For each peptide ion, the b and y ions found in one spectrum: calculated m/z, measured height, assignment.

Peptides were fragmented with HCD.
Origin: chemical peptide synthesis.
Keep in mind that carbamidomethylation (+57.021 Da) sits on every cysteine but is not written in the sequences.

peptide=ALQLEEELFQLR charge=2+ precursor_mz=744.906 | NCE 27
<pre>
175.119,16 [y1];
185.128,31 [b2];
288.203,21 [y2];
313.187,83 [b3];
416.262,34 [y3];
426.271,18 [b4];
532.275,1 [y8^2];
555.314,14 [b5];
563.330,57 [y4];
652.846,18 [y10^2];
676.414,34 [y5];
684.356,7 [b6];
709.388,2 [y11^2];
805.457,39 [y6];
813.399,11 [b7];
926.483,9 [b8];
934.499,76 [y7];
1063.542,100 [y8];
1073.551,4 [b9];
1176.626,91 [y9];
1201.610,2 [b10];
1304.684,15 [y10];
1314.694,1 [b11]
</pre>

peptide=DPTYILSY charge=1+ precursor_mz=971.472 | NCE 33
<pre>
182.081,9 [y1];
213.087,14 [b2];
269.113,19 [y2];
314.135,89 [b3];
477.198,99 [b4];
590.282,100 [b5];
703.366,17 [b6]
</pre>

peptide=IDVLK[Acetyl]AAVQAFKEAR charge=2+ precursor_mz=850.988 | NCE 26
<pre>
175.119,13 [y1];
229.118,4 [b2];
246.156,23 [y2];
328.187,48 [b3];
375.199,7 [y3];
441.271,6 [b4];
503.294,13 [y4];
611.376,21 [b5];
630.857,26 [y11^2];
650.362,16 [y5];
682.413,16 [b6];
687.399,40 [y12^2];
721.399,22 [y6];
736.933,43 [y13^2];
753.451,18 [b7];
794.446,6 [y14^2];
849.458,50 [y7];
852.519,9 [b8];
948.526,36 [y8];
1019.563,73 [y9];
1090.600,100 [y10];
1260.706,40 [y11];
1373.790,7 [y12];
1455.821,6 [b13]
</pre>

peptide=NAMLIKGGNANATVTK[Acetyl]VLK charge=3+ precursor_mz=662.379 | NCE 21
<pre>
147.113,11 [y1];
186.087,31 [b2];
260.197,3 [y2];
317.128,30 [b3];
365.247,7 [y6^2];
415.771,3 [y7^2];
430.212,18 [b4];
450.242,3 [b9^2];
451.289,4 [y8^2];
485.761,4 [b10^2];
529.371,3 [y4];
542.782,18 [b11^2];
543.296,13 [b5];
578.301,36 [b12^2];
628.824,10 [b13^2];
630.419,30 [y5];
721.920,16 [y14^2];
728.882,4 [b15^2];
729.487,36 [y6];
778.462,52 [y15^2];
830.535,52 [y7];
835.004,69 [y16^2];
863.469,3 [b17^2];
899.477,7 [b9];
900.524,100 [y17^2];
901.572,22 [y8];
970.514,11 [b10];
1015.615,8 [y9];
1155.594,3 [b12]
</pre>

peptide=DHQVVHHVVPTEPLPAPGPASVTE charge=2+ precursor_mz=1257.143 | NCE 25
<pre>
253.093,2 [b2];
381.152,3 [b3];
480.220,4 [b4];
579.289,8 [b5];
603.298,11 [y6];
660.320,2 [y7];
716.347,6 [b6];
757.373,100 [y8];
828.410,4 [y9];
853.406,5 [b7];
878.960,3 [b16^2];
925.463,56 [y10];
952.475,18 [b8];
955.997,3 [b18^2];
1040.042,16 [b20^2];
1051.543,79 [b9];
1083.558,10 [b21^2];
1131.100,4 [y22^2];
1133.092,34 [b22^2];
1135.599,29 [y12];
1183.616,21 [b23^2];
1199.629,26 [y23^2];
1249.644,3 [b11];
1264.642,3 [y13];
1378.686,11 [b12];
1462.742,21 [y15];
1588.823,5 [b14]
</pre>

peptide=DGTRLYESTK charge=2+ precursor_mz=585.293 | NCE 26
<pre>
147.113,11 [y1];
248.160,6 [y2];
335.193,11 [y3];
430.204,1 [b4];
464.235,2 [y4];
527.780,100 [y9^2];
627.298,1 [y5];
706.352,3 [b6];
740.383,1 [y6];
835.394,13 [b7];
922.427,6 [b8];
1023.474,10 [b9]
</pre>

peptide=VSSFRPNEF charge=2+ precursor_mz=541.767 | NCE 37
<pre>
166.086,19 [y1];
187.108,17 [b2];
409.172,1 [y3];
506.225,18 [y4];
577.309,7 [b5];
662.326,10 [y5];
788.405,5 [b7];
809.394,17 [y6];
896.426,78 [y7];
917.448,6 [b8];
983.458,100 [y8]
</pre>

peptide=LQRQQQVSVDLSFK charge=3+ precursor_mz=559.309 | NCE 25
<pre>
147.113,3 [y1];
242.150,11 [b2];
263.658,2 [b4^2];
294.181,4 [y2];
327.688,15 [b5^2];
381.213,6 [y3];
391.717,63 [b6^2];
398.216,3 [y7^2];
398.251,4 [b3];
441.251,28 [b7^2];
447.750,3 [y8^2];
484.767,9 [b8^2];
494.297,11 [y4];
511.779,1 [y9^2];
526.310,7 [b4];
534.301,1 [b9^2];
591.815,4 [b10^2];
609.324,20 [y5];
654.368,13 [b5];
708.393,20 [y6];
717.889,39 [y12^2];
765.407,4 [b13^2];
781.918,24 [y13^2];
782.427,34 [b6];
795.425,100 [y7];
881.495,4 [b7];
894.493,31 [y8];
1022.552,5 [y9]
</pre>

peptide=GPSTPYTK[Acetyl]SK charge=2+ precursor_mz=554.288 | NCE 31
<pre>
147.113,1 [y1];
155.081,20 [b2];
234.145,3 [y2];
242.114,8 [b3];
343.161,6 [b4];
383.211,13 [y6^2];
404.250,7 [y3];
433.735,3 [y7^2];
505.298,11 [y4];
525.777,3 [y9^2];
668.361,8 [y5];
765.414,100 [y6];
866.462,12 [y7];
953.494,19 [y8]
</pre>

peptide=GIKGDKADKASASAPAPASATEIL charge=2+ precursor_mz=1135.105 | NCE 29
<pre>
245.186,6 [y2];
356.229,3 [b4];
471.256,13 [b5];
599.351,8 [b6];
615.328,3 [b13^2];
633.345,4 [y6];
650.846,3 [b14^2];
734.891,17 [b16^2];
783.418,13 [b17^2];
785.415,26 [b8];
801.435,49 [y8];
818.936,24 [b18^2];
862.452,16 [b19^2];
897.971,36 [b20^2];
913.510,12 [b9];
948.495,34 [b21^2];
969.525,46 [y10];
984.547,18 [b10];
986.005,8 [y21^2];
1013.016,100 [b22^2];
1040.562,11 [y11];
1050.053,7 [y22^2];
1069.558,100 [b23^2];
1071.579,11 [b11];
1127.594,7 [y12];
1142.616,17 [b12];
1229.648,19 [b13];
1300.686,80 [b14];
1397.738,6 [b15];
1468.775,69 [b16];
1484.796,8 [y16];
1636.865,7 [b18]
</pre>